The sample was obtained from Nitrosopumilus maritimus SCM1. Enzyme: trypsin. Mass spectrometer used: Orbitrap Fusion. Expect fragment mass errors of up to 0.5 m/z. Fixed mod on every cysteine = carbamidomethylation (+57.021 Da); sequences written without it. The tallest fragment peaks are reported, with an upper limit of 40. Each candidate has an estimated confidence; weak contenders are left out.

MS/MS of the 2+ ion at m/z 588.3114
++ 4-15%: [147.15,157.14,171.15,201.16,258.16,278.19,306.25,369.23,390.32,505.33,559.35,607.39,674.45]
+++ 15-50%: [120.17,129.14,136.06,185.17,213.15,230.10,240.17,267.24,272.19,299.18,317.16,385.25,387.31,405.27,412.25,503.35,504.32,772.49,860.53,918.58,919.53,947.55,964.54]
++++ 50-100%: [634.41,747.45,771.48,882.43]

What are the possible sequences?
  EKFPGLPEMK: 99%

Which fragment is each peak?
immonium F at 120.17 | y1-H2O at 129.14 | y1 at 147.15 | a2 at 230.10 | b2-H2O at 240.17 | b2 at 258.16 | y2 at 278.19 | b7²⁺ at 385.25 | b3-H2O at 387.31 | y3-NH3 at 390.32 | b3 at 405.27 | y4 at 504.32 | y4 13C at 505.33 | b5 at 559.35 | y6 at 674.45 | y7 at 771.48 | y7 13C at 772.49 | y8 at 918.58 | y8 13C at 919.53